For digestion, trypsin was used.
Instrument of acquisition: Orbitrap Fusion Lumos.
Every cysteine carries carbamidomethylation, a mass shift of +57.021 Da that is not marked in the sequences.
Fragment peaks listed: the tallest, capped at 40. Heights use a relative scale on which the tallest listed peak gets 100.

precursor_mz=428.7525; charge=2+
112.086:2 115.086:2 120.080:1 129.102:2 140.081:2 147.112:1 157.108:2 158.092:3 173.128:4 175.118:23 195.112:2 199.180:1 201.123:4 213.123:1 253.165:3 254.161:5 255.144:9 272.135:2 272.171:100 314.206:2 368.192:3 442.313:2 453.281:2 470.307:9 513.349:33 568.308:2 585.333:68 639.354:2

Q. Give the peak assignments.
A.
112.086: imm R-NH3
157.108: y1-H2O
158.092: y1-NH3
173.128: a2
175.118: y1
201.123: b2
254.161: y2-H2O
255.144: y2-NH3
272.135: internal RD
272.171: y2
314.206: b3
442.313: a4
453.281: b4-NH3
470.307: b4
568.308: b5-NH3
585.333: b5
639.354: y5-NH3

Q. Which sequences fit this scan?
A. SLLRDPR - 99%

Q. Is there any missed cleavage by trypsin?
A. The missed-cleavage count is 1, with no cut after R4.

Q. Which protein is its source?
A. oxoglutarate dehydrogenase (succinyl-transferring) (kgd, A5FKI2), residues 774 to 780.